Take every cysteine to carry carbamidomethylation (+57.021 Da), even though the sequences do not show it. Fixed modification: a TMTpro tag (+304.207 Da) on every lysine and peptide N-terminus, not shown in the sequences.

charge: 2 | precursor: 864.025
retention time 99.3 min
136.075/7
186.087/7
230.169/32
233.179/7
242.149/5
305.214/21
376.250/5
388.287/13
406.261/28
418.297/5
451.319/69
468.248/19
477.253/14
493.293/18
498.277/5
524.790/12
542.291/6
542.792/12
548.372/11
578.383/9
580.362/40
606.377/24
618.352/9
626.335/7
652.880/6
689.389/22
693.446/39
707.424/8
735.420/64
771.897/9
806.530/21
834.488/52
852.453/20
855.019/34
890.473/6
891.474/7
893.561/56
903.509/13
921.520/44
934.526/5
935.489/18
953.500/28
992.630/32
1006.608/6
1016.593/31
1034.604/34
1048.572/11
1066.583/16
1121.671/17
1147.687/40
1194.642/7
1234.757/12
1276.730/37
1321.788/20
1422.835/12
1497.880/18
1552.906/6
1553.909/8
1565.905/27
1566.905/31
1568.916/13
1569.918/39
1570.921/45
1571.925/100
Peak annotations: 451.319 y1 +K; 580.362 y2 +E; 693.446 y3 +L; 806.530 y4 +L; 893.561 y5 +S; 992.630 y6 +V; 1121.671 y7 +E; 1234.757 y8 +L; 1321.788 y9 +S; 406.261 b1 +T; 493.293 b2 +S; 606.377 b3 +L; 735.420 b4 +E; 834.488 b5 +V; 921.520 b6 +S; 1034.604 b7 +L; 1147.687 b8 +L; 1276.730 b9 +E; 652.880 y9-17^2+; 903.509 b6-18; 1016.593 b7-18; 578.383 a3; 707.424 a4; 1006.608 a7; 855.019 precursor-18^2+; 305.214 tag ion
Putative peptide: TSLEVSLLEK (high, 99%)
Elemental formula: C65[13C]14H137N13[15N]4O24
Intensity explained: 55%
Bond coverage: 9 of 9
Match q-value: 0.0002
Protein: Proteasome assembly chaperone 1 (PSMG1, O95456)
Protein positions: 56-65
Species: Homo sapiens
Precursor neutral mass: 1726.035 Da

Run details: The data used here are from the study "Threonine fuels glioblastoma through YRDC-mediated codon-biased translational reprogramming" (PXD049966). The sample was obtained from Homo sapiens. Experimental condition: strain: GSC456; material: glioblastoma stem cells; health: glioblastoma; fraction: 04. The peptides result from digestion with trypsin. Fragmentation by HCD; spectra measured on Orbitrap Fusion Lumos.